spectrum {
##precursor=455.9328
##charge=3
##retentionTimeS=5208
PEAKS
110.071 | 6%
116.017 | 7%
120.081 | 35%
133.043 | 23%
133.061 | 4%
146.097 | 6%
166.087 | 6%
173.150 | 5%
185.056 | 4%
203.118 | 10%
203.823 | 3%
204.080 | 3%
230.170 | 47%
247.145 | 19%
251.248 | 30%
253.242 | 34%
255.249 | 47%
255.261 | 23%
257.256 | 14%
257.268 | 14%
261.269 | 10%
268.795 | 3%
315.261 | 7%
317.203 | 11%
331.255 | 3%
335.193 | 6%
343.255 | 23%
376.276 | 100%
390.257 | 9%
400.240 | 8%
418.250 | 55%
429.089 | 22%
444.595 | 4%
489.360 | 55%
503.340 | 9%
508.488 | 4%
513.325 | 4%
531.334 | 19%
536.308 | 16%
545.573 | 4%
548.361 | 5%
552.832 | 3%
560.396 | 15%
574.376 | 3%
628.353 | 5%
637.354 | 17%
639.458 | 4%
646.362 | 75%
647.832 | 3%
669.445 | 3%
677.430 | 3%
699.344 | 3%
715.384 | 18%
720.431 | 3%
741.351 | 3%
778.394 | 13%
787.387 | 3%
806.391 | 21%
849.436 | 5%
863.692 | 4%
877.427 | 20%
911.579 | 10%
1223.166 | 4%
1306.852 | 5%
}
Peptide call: (+229.16)-STLDC(+57.02)AIK(+229.16)
Probability: 65%
Competing matches: (+229.16)-STLDC(+57.02)ALK(+229.16) - 30%
The I/L forms fit the peaks equally well.
Fragment assignments (best match): 133.04 C(cam) immonium, 230.17 tag ion, 317.20 b1, 376.28 y1, 390.26 a2, 400.24 b2-H2O, 418.25 b2, 489.36 y2, 503.34 a3, 513.33 b3-H2O, 531.33 b3, 560.40 y3, 628.35 b4-H2O, 646.36 b4, 720.43 y4, 778.39 a5, 806.39 b5, 849.44 a6, 877.43 b6

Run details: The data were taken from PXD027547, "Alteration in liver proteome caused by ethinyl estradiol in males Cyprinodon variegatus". Sampled organism(s): Cyprinodon variegatus. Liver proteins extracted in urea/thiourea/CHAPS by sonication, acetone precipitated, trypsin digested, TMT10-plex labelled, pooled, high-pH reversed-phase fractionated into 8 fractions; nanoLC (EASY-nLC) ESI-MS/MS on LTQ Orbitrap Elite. Sample details: run type: fraction series; material: liver; sex: male; TMT mix: 5 ethinyl estradiol 100 ng/L pools and 5 solvent control (DMSO) pools; time: 7 days exposure. Protein cleavage by trypsin. These spectra were measured on LTQ Orbitrap Elite.